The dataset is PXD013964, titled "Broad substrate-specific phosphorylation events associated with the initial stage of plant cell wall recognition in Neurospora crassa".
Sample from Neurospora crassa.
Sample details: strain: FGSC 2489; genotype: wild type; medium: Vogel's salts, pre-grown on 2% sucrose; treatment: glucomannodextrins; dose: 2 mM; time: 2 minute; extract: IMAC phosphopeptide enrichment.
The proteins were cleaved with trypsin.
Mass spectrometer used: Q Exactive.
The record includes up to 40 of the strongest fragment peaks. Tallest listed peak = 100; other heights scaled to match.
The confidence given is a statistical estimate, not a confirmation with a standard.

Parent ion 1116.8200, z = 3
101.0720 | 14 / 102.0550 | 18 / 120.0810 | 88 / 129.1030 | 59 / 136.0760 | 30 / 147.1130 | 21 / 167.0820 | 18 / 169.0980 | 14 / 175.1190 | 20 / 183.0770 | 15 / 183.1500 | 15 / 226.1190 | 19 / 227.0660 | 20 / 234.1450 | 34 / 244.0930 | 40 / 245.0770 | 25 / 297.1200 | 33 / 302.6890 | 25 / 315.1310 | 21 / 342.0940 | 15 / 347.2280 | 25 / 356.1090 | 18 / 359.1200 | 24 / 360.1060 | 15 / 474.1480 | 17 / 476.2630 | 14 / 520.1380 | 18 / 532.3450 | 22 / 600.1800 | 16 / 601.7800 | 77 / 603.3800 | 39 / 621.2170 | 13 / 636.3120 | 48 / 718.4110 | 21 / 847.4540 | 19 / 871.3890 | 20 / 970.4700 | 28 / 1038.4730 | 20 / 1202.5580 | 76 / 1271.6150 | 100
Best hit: EANAGNKGEVFFDQDDEIPS[Phospho]EEEDAGKLSK
P(correct): 90%
Monoisotopic mass: 3347.4355 Da
Mass error: +0.8 ppm
Explained intensity: 66%
Cleavages seen: 10 of 29
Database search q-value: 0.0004
Protein: Splicing factor 3b (NCU05452, F5H933)
Position in protein: 115-144
Residues the ladder does not order: E1-N3, A4-E9, F11-E22, G26-K27
Fragment matches:
| m/z | ion |
|---|---|
| 101.0720 | immonium Q |
| 102.0550 | a1+ |
| 120.0810 | immonium F |
| 129.1030 | y1-H2O+ |
| 147.1130 | y1+ |
| 183.0770 | b2-H2O+ |
| 227.0660 | DE-H2O internal |
| 234.1450 | y2+ |
| 244.0930 | DQ internal |
| 245.0770 | DE internal |
| 297.1200 | b3-H2O+ |
| 315.1310 | b3+ |
| 342.0940 | DDE-H2O internal |
| 347.2280 | y3+ |
| 359.1200 | DQD internal |
| 360.1060 | DDE internal |
| 474.1480 | DQDD internal |
| 532.3450 | y5+ |
| 603.3800 | y6+ |
| 636.3120 | y12-H3PO4++ |
| 718.4110 | y7+ |
| 847.4540 | y8+ |
| 871.3890 | b9+ |
| 970.4700 | b10+ |
| 1271.6150 | y12-H3PO4+ |